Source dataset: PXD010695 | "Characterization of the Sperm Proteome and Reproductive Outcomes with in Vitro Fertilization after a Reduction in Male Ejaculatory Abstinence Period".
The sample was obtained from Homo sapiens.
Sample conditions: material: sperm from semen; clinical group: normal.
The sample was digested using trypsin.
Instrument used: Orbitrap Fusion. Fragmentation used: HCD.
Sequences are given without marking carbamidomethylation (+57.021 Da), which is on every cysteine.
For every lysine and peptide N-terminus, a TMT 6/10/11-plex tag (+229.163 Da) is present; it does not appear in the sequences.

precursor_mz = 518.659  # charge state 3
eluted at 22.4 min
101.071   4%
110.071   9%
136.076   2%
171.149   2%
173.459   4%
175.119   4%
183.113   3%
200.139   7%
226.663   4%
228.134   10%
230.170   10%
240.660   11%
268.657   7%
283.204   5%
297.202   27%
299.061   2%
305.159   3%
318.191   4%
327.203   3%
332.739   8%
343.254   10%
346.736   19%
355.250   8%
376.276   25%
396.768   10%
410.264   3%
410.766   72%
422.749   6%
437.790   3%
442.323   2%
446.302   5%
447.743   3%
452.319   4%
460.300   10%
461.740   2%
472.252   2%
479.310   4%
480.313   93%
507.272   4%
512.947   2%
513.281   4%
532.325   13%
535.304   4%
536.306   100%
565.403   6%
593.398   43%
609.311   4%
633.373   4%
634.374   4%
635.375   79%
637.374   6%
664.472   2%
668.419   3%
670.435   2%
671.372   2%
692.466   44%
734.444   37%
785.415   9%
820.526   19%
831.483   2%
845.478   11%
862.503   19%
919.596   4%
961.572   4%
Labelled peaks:
376.28	y1+ +K
536.31	y2+ +C
268.66	y2++
635.38	y3+ +V
318.19	y3++
734.44	y4+ +V
862.50	y5+ +Q
961.57	y6+ +V
343.25	b1+ +L
480.31	b2+ +H
240.66	b2++
593.40	b3+ +I
297.20	b3++
692.47	b4+ +V
346.74	b4++
820.53	b5+ +Q
410.77	b5++
919.60	b6+ +V
460.30	b6++
845.48	y5-NH3+
452.32	a2+
565.40	a3+
664.47	a4+
200.14	int VQ-CO
228.13	int VQ
327.20	int VQV
101.07	immonium Q
110.07	immonium H
230.17	cleaved tag
Rank 1: LHIVQVVCK
Match probability: 0.99
Mods: only the fixed ones
Chemical formula: C65[13C]8H126N16[15N]2O16S
Calculated monoisotopic mass: 1552.9529 Da
Cleavages seen: 8 of 8
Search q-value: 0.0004
Residues the ladder does not order: none